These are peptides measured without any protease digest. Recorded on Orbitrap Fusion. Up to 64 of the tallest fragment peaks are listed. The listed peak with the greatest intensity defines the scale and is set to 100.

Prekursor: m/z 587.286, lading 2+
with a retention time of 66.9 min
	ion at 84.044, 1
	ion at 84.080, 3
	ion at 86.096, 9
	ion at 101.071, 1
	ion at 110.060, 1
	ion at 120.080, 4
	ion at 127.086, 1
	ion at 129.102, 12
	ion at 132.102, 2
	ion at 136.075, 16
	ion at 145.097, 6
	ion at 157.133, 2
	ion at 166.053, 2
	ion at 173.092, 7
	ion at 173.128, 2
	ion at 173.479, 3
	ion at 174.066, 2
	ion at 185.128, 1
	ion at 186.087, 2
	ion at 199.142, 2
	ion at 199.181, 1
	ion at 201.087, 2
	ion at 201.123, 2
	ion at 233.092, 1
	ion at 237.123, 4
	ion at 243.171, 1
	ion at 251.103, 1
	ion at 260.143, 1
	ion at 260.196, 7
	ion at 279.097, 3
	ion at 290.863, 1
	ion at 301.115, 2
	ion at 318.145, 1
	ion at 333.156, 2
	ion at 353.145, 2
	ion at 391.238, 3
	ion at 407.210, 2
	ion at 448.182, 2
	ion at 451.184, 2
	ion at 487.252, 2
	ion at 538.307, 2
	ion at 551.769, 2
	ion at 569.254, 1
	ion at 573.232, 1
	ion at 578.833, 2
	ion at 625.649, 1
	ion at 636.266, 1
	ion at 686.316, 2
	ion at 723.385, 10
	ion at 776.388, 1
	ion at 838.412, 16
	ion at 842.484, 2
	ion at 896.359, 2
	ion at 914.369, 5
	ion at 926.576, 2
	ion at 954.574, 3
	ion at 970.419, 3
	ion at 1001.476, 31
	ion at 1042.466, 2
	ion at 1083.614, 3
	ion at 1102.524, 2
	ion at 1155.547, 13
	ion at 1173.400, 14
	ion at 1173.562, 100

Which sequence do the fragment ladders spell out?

The neutral mass is 1172.557 Da for the 2+ precursor at m/z 587.286.

y ladder, starting at 19.018 for water plus a proton, read from the C-terminus:
y1 132.102: +113.084 = L/I
y2 260.196: +128.094 = K
y3 391.238: +131.042 = M
y4 538.307: +147.069 = F
y6 723.385: +185.078 = perhaps A + N, or G + Q (order unknown)
y7 838.412: +115.027 = D
y8 1001.476: +163.064 = Y
y9 1102.524: +101.048 = T
The gap from the last y ion to the whole peptide (MH+) is 71.04, which corresponds to A

From a start of one proton (1.007), the b ions read from the N-terminal end:
b2 173.092: +172.085 = perhaps A + T (order unknown)
b4 451.184: +278.092 = perhaps D + Y, or F + M, or M + M(+15.99) (order unknown)
b6 636.266: +185.082 = perhaps A + N, or G + Q (order unknown)
b8 914.369: +278.103 = perhaps D + Y, or F + M (order unknown)
b9 1042.466: +128.097 = K
Last b -> MH+ - H2O (whole peptide): 113.09 = L/I

What the steps support is ATYD[185.082 Da]FMKL; they leave the rest open. Mass does not tell L from I, so L stands for either.

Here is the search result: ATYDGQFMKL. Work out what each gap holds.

GQ weighs 185.080, for the gap of 185.082.
The whole peptide comes to 1172.554 Da, against 1172.557 measured.

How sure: secure, 99%
Fragment assignments: y1 at 132.102 | y2 at 260.196 | y3 at 391.238 | y4 at 538.307 | y6 at 723.385 | y7 at 838.412 | y8 at 1001.476 | y9 at 1102.524 | y9++ at 551.769 | b2 at 173.092 | b4 at 451.184 | b6 at 636.266 | b8 at 914.369 | b9 at 1042.466 | y2-NH3 at 243.171 | b3-H2O at 318.145 | b8-H2O at 896.359 | a2 at 145.097 | parent at 1173.562 | int DGQ at 301.115 | int GQF at 333.156 | int FMK at 407.210 | int DGQF at 448.182 | imm. Q-NH3 at 84.044 | imm. K-NH3 at 84.080 | imm. L/I at 86.096 | imm. Q at 101.071 | imm. F at 120.080 | imm. Y at 136.075